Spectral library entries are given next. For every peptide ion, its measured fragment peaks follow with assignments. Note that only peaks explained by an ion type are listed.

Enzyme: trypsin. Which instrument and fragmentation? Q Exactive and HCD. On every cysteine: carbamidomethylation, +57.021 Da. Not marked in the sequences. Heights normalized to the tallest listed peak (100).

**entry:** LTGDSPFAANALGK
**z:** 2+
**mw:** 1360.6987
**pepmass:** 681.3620
# m/z  相対強度 [%]  帰属
186.088  26  internal AN
187.109  29  y2-NH3
187.144  92  a2
197.129  38  b2-H2O
204.135  56  y2
215.139  55  b2
217.134  35  internal PF-CO
245.130  33  internal PF
254.150  15  b3-H2O
257.125  29  internal AAN
274.104  44  internal TGD
316.166  45  internal PFA
317.220  33  y3
328.162  14  internal AANA
361.135  15  internal TGDS
387.201  14  internal PFAA
388.257  29  y4
444.751  15  y9^2
501.247  28  internal PFAAN
502.301  46  y5
572.281  33  internal PFAANA
573.337  60  y6
644.376  74  y7
791.451  58  y8
888.498  100  y9
975.532  43  y10
1147.576  37  y12
//
Match probability: 0.90

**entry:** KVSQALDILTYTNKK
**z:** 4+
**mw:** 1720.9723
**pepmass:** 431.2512
# m/z  相対強度 [%]  帰属
228.171  13  b2
275.209  23  y2
287.136  38  internal SQA
342.202  15  internal LDI
344.195  17  internal TNK
372.227  14  y3-NH3
389.252  26  y3
426.237  27  b4-NH3
443.262  30  b4
486.304  33  a5
490.300  47  y4
497.273  33  b5-NH3
514.299  60  b5
653.363  63  y5
737.389  15  y6-NH3
754.411  100  y6
867.494  53  y7
//
Match probability: 0.99

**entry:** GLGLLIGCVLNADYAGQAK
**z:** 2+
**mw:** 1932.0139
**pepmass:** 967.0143
# m/z  相対強度 [%]  帰属
186.087  9  internal NA
218.150  18  y2
228.135  96  b3
257.125  14  internal AGQ
284.198  29  internal LGL
313.224  80  a4
317.129  22  internal GCV
341.219  100  b4
403.232  49  y4
426.308  69  a5
454.303  41  b5
474.269  32  y5
637.332  55  y6
752.357  26  y7
823.397  23  y8
937.441  33  y9
1050.520  32  y10
1366.650  35  y13
1479.729  18  y14
//
Match probability: 0.99

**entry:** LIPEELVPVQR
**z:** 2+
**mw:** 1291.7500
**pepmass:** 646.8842
# m/z  相対強度 [%]  帰属
199.181  21  a2
356.146  44  internal PEE
469.229  30  internal IPEE
482.276  18  y4-NH3
499.299  100  y4
598.368  38  y5
711.453  33  y6
840.495  65  y7
969.538  43  y8
1066.590  40  y9
//
Match probability: 0.99

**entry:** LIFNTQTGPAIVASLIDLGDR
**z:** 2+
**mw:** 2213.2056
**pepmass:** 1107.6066
# m/z  相対強度 [%]  帰属
199.180  23  a2
201.123  9  internal SL
216.099  13  internal NT
227.176  41  b2
230.113  13  internal TQ
262.117  20  internal FN
347.169  21  y3
460.251  84  y4
575.270  42  y5
688.360  19  y6
888.473  20  y8
959.513  51  y9
1058.587  75  y10
1171.662  17  y11
1339.755  93  y13
1396.790  100  y14
1497.819  71  y15
//
Match probability: 0.99

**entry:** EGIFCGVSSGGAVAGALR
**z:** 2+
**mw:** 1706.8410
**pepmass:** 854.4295
# m/z  相対強度 [%]  帰属
187.071  33  b2
218.060  6  internal CG
273.122  5  internal SGGA
300.156  44  b3
308.107  7  internal FC
317.128  7  internal CGV
365.127  8  internal FCG
487.300  7  y5
771.448  33  y9
858.479  37  y10
945.512  100  y11
1044.579  22  y12
1101.603  60  y13
1261.642  37  y14
1408.689  7  y15
//
Match probability: 0.99